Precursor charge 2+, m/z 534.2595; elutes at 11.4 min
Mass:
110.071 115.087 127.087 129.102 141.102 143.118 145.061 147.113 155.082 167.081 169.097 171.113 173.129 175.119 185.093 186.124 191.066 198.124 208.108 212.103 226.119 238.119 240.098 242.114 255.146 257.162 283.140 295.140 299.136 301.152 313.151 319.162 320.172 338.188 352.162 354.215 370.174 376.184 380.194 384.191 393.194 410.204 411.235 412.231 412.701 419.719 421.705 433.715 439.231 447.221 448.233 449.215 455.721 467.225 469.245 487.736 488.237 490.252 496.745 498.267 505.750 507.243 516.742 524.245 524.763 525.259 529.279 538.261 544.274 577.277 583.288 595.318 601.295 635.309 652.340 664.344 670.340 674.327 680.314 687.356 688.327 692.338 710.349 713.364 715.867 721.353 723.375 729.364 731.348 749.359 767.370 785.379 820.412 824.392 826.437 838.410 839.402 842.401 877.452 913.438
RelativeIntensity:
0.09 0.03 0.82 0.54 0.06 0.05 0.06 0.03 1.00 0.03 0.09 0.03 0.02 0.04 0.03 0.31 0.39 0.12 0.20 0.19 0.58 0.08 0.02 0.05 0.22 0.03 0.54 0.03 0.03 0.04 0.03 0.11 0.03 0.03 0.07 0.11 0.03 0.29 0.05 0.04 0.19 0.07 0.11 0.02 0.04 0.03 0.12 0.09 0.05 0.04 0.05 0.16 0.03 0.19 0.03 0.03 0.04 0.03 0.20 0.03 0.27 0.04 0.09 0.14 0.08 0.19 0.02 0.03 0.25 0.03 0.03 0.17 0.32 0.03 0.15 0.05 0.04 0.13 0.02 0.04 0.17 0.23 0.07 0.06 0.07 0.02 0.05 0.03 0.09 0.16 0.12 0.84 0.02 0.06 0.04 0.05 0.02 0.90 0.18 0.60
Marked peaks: 191.066 y2 +DG, 319.162 y3 +K, 376.184 y4 +G, 544.274 y6 +AP, 601.295 y7 +G, 301.152 y7^2+, 913.438 y11, 505.750 y12^2+ +P, 155.082 b2 +GP, 467.225 b6, 524.245 b7 +G, 692.338 b9 +AP, 749.359 b10 +G, 877.452 b11 +K, 439.231 b11^2+, 496.745 b12^2+ +D, 583.288 y7-18, 449.215 b6-18, 577.277 b8-18, 674.327 b9-18, 731.348 b10-18, 487.736 b12-18^2+, 127.087 a2, 664.344 a9, 525.259 precursor-18^2+, 141.102 internal AP-28, 145.061 internal GS, 169.097 internal AP, 186.124 internal GK, 226.119 internal GAP, 242.114 internal PGS, 283.140 internal GAPG, 313.151 internal PGSA, 354.215 internal APGK, 370.174 internal PGSAG, 410.204 internal PPGSA
Possible sequences:
  GPPGSAGAPGKDG [65%]
  GPPGSAGPAGKDG [30%]
These differ by one swap of neighbours.
Precursor neutral mass: 1066.504 Da

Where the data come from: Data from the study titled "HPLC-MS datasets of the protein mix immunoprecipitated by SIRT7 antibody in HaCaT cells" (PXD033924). Organism: Homo sapiens. Conditions of this sample: strain: HaCaT; material: keratinocyte cell lysate; medium: DMEM with 10% fetal bovine serum. Proteins were cut into peptides with trypsin. For these measurements the instrument was Orbitrap Fusion and fragmentation was done by HCD.